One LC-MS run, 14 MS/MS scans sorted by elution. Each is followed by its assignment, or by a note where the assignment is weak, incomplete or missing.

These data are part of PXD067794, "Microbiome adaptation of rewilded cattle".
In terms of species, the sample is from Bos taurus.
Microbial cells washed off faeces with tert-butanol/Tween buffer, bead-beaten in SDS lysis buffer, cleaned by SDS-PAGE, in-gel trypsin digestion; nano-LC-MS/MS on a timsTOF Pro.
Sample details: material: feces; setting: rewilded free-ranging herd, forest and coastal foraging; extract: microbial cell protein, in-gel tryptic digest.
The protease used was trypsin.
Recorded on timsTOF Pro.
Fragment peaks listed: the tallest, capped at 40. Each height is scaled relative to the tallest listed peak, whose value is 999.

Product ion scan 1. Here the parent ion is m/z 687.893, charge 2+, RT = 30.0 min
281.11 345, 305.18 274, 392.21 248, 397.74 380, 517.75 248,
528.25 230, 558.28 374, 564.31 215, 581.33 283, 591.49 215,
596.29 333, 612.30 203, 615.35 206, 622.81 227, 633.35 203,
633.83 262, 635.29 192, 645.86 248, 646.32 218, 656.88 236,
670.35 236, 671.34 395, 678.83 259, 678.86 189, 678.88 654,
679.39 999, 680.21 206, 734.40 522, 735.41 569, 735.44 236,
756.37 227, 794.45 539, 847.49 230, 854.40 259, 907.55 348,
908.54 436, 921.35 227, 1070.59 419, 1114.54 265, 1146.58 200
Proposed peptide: none found

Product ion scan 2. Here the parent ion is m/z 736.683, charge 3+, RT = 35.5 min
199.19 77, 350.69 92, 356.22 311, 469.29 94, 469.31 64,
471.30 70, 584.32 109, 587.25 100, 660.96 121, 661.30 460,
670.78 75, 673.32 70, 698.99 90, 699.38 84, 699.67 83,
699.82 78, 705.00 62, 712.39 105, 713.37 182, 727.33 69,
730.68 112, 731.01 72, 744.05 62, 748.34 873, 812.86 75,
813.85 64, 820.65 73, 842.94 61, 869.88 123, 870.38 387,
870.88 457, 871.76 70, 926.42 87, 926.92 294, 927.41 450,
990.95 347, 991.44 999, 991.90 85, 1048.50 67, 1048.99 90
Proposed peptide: LLELDQ[+0.9840]PPQDDEDPDSPKR
Probability correct: 0.85
Alternatives: none found
Bonds covered: 8 of 18; Source protein: Cathelicidin-1 (CATHL1, P22226)
Peaks accounted for: {"356.22": "b3", "469.29": "b4", "584.32": "b5", "587.25": "y10^2+", "699.38": "y6", "699.82": "y12^2+", "713.37": "b6", "730.68": "prec-H2O^3+", "731.01": "prec-NH3^3+", "748.34": "y13^2+", "812.86": "y14^2+", "870.38": "y15^2+", "870.88": "y15^2+ M+1", "926.42": "y8-NH3", "926.92": "y16^2+", "927.41": "y16^2+ M+1", "991.44": "y17^2+"}

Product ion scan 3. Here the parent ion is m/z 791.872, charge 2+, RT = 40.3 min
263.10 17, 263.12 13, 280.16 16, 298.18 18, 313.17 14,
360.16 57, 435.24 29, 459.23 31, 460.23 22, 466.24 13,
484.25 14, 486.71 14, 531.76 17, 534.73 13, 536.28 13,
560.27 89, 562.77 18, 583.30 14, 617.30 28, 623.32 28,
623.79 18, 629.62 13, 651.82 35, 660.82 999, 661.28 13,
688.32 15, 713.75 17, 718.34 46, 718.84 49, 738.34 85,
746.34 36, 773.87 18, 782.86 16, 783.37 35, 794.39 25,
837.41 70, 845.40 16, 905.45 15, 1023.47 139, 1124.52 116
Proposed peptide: FDPVTGEVN[+0.9840]STYPR
Probability correct: 0.99
Alternatives: none found
Bonds covered: 11 of 13; Source protein: Hemopexin (HPX, Q3SZV7)
Peaks accounted for: {"263.10": "b2", "360.16": "b3", "435.24": "y3", "459.23": "b4", "536.28": "y4", "560.27": "b5", "562.77": "y10^2+", "617.30": "b6", "623.32": "y5", "651.82": "y12-H2O^2+", "660.82": "y12^2+", "718.34": "y13^2+", "718.84": "y13^2+ M+1", "738.34": "y6", "746.34": "b7", "782.86": "prec-H2O^2+", "783.37": "prec-NH3^2+", "837.41": "y7", "845.40": "b8", "1023.47": "y9", "1124.52": "y10"}

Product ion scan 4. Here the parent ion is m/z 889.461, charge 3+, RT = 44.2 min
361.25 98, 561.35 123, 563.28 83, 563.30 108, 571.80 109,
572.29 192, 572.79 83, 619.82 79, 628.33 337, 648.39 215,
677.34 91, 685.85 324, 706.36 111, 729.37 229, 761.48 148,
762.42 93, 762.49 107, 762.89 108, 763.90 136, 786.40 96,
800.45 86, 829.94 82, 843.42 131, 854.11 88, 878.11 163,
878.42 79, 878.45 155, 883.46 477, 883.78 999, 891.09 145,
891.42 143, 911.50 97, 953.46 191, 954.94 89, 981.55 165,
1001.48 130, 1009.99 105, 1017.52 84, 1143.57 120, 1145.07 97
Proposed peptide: KQ[+0.9840]VLSNENTQLNSNNGYLSTVTIK
Probability correct: 0.25
Alternatives: KQVLSNENTQ[+0.9840]LNSNNGYLSTVTIK (0.20); KQVLSNEN[+0.9840]TQLNSNNGYLSTVTIK (0.20); KQVLSN[+0.9840]ENTQLNSNNGYLSTVTIK (0.15)
Peaks accounted for for the first candidate: {"361.25": "y3", "561.35": "y5", "563.28": "b10-H2O^2+", "572.29": "b10^2+", "619.82": "b11-H2O^2+", "648.39": "y6", "677.34": "b12-NH3^2+", "685.85": "b12^2+", "729.37": "b13^2+", "761.48": "y7", "762.42": "y14^2+", "786.40": "b14^2+", "843.42": "b15^2+", "883.46": "prec-H2O^3+", "883.78": "prec-NH3^3+", "953.46": "b17^2+", "981.55": "y9", "1001.48": "b18-NH3^2+", "1009.99": "b18^2+", "1143.57": "b10", "1145.07": "b21-NH3^2+"}

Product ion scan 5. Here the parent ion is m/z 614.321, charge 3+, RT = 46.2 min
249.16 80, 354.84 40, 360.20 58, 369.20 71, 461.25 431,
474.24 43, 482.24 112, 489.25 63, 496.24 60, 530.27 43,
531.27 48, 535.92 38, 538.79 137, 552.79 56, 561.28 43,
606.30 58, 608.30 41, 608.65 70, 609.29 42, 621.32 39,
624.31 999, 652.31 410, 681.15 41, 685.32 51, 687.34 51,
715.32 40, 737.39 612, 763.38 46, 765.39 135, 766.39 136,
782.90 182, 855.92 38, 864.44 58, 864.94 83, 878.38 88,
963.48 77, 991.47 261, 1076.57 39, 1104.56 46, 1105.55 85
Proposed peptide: LYNT[+27.9949]KDDLLLYTNAR
Probability correct: 0.70
Alternatives: none found
Peaks accounted for: {"249.16": "a2", "360.20": "y3", "369.20": "y6^2+", "461.25": "y4", "496.24": "b8^2+", "552.79": "b9^2+", "606.30": "y5-H2O", "608.65": "prec-NH3^3+", "624.31": "y5", "737.39": "y6", "782.90": "y13^2+", "855.92": "y14-NH3^2+", "864.44": "y14^2+", "864.94": "y14^2+ M+1", "878.38": "b7", "963.48": "a8", "991.47": "b8", "1076.57": "a9", "1104.56": "b9"}

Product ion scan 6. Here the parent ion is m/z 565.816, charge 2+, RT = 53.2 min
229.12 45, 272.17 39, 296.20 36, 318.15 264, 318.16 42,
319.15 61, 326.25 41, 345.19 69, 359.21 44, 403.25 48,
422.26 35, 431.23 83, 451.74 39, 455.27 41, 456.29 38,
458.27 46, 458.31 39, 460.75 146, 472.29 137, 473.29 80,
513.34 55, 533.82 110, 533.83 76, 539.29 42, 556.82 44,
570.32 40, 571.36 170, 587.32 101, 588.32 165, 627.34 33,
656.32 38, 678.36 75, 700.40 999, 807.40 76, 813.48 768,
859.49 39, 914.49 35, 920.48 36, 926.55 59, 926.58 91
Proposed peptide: unidentified

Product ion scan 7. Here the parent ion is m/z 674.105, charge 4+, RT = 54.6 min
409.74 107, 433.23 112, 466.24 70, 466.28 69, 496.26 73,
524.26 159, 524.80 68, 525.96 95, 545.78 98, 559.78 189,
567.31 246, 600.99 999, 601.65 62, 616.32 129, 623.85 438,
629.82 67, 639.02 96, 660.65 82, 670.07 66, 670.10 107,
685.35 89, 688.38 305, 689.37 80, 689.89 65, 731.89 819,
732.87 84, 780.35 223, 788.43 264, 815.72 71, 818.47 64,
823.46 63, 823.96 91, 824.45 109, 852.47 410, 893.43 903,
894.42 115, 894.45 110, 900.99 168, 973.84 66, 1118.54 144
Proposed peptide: AVEHLDDLPGALSELSDLHAH[+57.0215]KLR
Probability correct: 0.15
Alternatives: AVEHLDDLPGALSELSDLH[+57.0215]AHKLR (0.15); AVEHLDDLPGALSELSDLHAHK[+57.0215]LR (0.10)
Peaks accounted for for the first candidate: {"409.74": "y6^2+", "466.28": "y7^2+", "524.26": "b10^2+", "525.96": "y13^3+", "559.78": "b11^2+", "567.31": "y9^2+", "600.99": "y16^3+", "616.32": "b12^2+", "623.85": "y10^2+", "688.38": "y11^2+", "731.89": "y12^2+", "780.35": "b7", "788.43": "y13^2+", "818.47": "y6", "823.96": "y14^2+", "852.47": "y15^2+", "893.43": "b8", "900.99": "y16^2+", "1118.54": "b11"}

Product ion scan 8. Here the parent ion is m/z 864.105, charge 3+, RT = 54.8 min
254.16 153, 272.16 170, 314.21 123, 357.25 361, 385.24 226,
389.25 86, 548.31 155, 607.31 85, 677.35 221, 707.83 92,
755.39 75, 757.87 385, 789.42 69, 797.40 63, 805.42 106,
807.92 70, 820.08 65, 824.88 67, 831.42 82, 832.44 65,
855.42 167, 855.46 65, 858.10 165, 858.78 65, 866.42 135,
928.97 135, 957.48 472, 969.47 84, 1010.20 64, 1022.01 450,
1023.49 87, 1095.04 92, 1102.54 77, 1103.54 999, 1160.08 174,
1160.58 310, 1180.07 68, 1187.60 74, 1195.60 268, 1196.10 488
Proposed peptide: VTALYEGFTVQNEANKYQ[+0.9840]LSVSK
Probability correct: 0.25
Alternatives: VTALYEGFTVQ[+0.9840]NEANKYQLSVSK (0.25); VTALYEGFTVQN[+0.9840]EANKYQLSVSK (0.20); VTALYEGFTVQNEAN[+0.9840]KYQLSVSK (0.15)
Source protein: Fibrinogen beta chain (FGB, P02676)
Peaks accounted for for the first candidate: {"272.16": "b3", "357.25": "a4", "385.24": "b4", "548.31": "b5", "677.35": "b6", "755.39": "y13^2+", "797.40": "y21^3+", "858.10": "prec-H2O^3+", "928.97": "y16^2+", "957.48": "y17^2+", "1022.01": "y18^2+", "1095.04": "y19-NH3^2+", "1103.54": "y19^2+", "1160.08": "y20^2+", "1160.58": "y20^2+ M+1", "1195.60": "y21^2+", "1196.10": "y21^2+ M+1"}

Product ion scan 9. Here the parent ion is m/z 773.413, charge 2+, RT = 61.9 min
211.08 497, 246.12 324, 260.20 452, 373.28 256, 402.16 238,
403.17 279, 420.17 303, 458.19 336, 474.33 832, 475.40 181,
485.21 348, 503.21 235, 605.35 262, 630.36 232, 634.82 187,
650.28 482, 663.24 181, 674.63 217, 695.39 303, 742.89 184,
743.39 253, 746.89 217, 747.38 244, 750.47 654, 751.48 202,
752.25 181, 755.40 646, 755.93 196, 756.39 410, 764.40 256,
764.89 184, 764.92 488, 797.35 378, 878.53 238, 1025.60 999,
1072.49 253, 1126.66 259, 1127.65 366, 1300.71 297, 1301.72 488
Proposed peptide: [+57.0215]-TSSSTFQYITLLK
Probability correct: 0.70
Alternatives: none found
Peaks accounted for: {"260.20": "y2", "373.28": "y3", "402.16": "b4-H2O", "420.17": "b4", "474.33": "y4", "503.21": "b5-H2O", "650.28": "b6-H2O", "750.47": "y6", "764.40": "prec-H2O^2+", "764.89": "prec-NH3^2+", "878.53": "y7", "1025.60": "y8", "1072.49": "b9", "1126.66": "y9", "1300.71": "y11"}

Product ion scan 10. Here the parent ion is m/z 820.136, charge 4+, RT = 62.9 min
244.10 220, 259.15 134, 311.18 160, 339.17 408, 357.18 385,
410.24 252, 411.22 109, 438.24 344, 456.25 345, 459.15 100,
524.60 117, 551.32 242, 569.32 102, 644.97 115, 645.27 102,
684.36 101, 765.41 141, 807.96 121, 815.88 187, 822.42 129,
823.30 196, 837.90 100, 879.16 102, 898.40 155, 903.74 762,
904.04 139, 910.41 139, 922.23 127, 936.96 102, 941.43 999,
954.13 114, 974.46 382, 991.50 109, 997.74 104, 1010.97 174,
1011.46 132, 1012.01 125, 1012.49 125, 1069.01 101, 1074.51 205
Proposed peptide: ENIVLDEGM[+15.9949]LQSLMELPERYHYGM[+31.9898]YAK
Probability correct: 0.20
Alternatives: ENIVLDEGM[+15.9949]LQSLM[+31.9898]ELPERYHYGMYAK (0.15)
Peaks accounted for for the first candidate: {"339.17": "b3-H2O", "357.18": "b3", "438.24": "b4-H2O", "456.25": "b4", "551.32": "b5-H2O", "569.32": "b5", "644.97": "y15^3+", "815.88": "prec-NH3^4+", "903.74": "y22^3+", "910.41": "y14^2+", "941.43": "y23^3+", "974.46": "y24^3+", "1074.51": "y17^2+"}

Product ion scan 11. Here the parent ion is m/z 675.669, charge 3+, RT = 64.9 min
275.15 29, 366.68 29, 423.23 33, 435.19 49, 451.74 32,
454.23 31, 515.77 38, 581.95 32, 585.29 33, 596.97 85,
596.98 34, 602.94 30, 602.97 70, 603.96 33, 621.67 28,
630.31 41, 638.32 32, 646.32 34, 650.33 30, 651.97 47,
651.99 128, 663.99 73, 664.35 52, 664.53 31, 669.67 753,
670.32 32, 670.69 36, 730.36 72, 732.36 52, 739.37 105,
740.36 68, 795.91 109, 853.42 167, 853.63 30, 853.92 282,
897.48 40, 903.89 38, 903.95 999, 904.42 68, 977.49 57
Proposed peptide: AFTDLTRPYS[+27.9949]LFSYSTK
Probability correct: 0.75
Alternatives: AFTDLT[+27.9949]RPYSLFSYSTK (0.15)
Source protein: Mucosal pentraxin (MPTX, Q3T166)
Peaks accounted for for the first candidate: {"366.68": "y6^2+", "423.23": "y7^2+", "435.19": "b4", "451.74": "b8^2+", "585.29": "y5", "602.97": "y15^3+", "638.32": "b11-H2O^2+", "651.99": "y16^3+", "669.67": "prec-H2O^3+", "730.36": "y12-H2O^2+", "732.36": "y6", "739.37": "y12^2+", "795.91": "y13^2+", "853.42": "y14^2+", "903.95": "y15^2+", "977.49": "y16^2+"}

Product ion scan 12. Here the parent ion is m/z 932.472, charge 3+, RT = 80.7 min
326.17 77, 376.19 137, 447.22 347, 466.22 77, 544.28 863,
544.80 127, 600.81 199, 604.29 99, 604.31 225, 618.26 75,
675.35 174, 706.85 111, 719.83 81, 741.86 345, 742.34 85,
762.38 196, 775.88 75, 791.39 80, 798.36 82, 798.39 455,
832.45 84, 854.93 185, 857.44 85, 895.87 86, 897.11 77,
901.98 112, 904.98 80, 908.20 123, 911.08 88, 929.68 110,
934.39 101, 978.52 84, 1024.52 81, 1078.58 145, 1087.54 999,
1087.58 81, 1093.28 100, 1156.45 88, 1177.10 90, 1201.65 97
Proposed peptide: unidentified

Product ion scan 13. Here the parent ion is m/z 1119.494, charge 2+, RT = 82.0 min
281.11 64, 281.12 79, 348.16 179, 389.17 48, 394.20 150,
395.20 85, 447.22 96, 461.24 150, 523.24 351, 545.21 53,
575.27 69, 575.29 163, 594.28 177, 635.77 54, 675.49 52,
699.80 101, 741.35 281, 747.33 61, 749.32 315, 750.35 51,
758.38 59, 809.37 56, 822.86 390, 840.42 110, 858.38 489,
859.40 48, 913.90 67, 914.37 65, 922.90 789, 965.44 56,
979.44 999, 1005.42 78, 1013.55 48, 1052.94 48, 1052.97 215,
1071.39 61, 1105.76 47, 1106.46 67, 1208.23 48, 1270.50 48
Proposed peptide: TVGM[+15.9949]VAGDEETYEVFAELFD
Probability correct: 0.99
Alternatives: none found
Bonds covered: 10 of 19
Peaks accounted for: {"281.11": "y2", "348.16": "FAE internal", "394.20": "y3", "447.22": "EVFA internal", "461.24": "FAEL internal", "523.24": "y4", "575.29": "b6", "594.28": "y5", "741.35": "y6", "747.33": "b8", "840.42": "y7", "858.38": "b9-H2O", "1005.42": "b10", "1106.46": "b11"}

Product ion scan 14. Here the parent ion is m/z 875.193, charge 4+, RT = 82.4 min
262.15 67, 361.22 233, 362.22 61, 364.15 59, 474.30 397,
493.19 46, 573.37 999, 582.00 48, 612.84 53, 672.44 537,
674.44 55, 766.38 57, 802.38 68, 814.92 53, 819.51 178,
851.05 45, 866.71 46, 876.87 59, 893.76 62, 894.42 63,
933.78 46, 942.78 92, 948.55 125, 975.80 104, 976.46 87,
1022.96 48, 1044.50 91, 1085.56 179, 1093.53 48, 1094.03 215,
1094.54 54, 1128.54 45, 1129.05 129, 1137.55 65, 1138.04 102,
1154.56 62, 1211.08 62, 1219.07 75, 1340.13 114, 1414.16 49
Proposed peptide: DQPTIDKIFQ[+0.9840]DLDADKDGAVSFEEFVVLVSR
Probability correct: 0.40
Alternatives: DQ[+0.9840]PTIDKIFQDLDADKDGAVSFEEFVVLVSR (0.40)
Peaks accounted for for the first candidate: {"262.15": "y2", "361.22": "y3", "364.15": "SFE internal", "474.30": "y4", "573.37": "y5", "612.84": "y10^2+", "672.44": "y6", "819.51": "y7", "893.76": "b24^3+", "942.78": "b25^3+", "948.55": "y8", "975.80": "b26^3+", "1044.50": "b19^2+", "1085.56": "y29^3+", "1094.03": "b20^2+", "1128.54": "b21-H2O^2+", "1129.05": "b21-NH3^2+", "1137.55": "b21^2+", "1138.04": "b21^2+ M+1", "1211.08": "b22^2+", "1340.13": "b24^2+"}